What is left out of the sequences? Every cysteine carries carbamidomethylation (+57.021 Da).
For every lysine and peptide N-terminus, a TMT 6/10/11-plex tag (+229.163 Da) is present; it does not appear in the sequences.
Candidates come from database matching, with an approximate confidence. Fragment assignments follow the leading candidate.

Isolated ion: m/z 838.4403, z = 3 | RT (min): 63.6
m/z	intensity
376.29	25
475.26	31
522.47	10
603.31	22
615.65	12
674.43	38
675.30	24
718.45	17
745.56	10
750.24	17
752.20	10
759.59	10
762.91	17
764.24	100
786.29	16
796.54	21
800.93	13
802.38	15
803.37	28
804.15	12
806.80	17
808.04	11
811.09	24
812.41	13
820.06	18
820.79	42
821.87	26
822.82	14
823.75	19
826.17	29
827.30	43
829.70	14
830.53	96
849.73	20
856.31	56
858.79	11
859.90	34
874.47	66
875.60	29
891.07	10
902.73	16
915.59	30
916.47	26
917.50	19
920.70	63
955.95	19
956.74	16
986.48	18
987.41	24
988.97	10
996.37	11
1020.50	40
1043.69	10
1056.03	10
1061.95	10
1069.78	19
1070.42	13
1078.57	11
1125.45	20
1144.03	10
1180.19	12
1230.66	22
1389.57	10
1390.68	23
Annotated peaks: y11^2 or b11^2 764.24; y6 874.47; b14^2 920.70; y13^2 or b13^2 856.31; b12^2 820.79; y4 674.43; y2 475.26; b6 915.59; y6 isotope 875.60; y5 803.37; y1 376.29; y7 987.41; y3 603.31; b17^2 or y17-NH3^2 1069.78; b15^2 955.95; b7 986.48; b5 802.38; b9^2 615.65; b10 1389.57
Top candidate: ESPVCIAGWCHLAEAQVK (high, 99%)
Modified residues: only the fixed ones
Matched intensity: 43%
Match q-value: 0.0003
Protein match: Superkiller complex protein 3 (Skic3, F8VPK0)
Location: 301-318
Organism: Mus musculus
Order not shown by the fragments: E1-C5, G8-W9

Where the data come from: This one is from Mus musculus. Conditions of this sample: material: liver; strain: Collaborative Cross inbred strains (mixed); mixed: 10 Collaborative Cross mice of both sexes plus pooled reference channel. Enzyme: trypsin. The instrument was Orbitrap Fusion Lumos, and the fragmentation method was CID. Fragment m/z values are accurate only to about 0.5.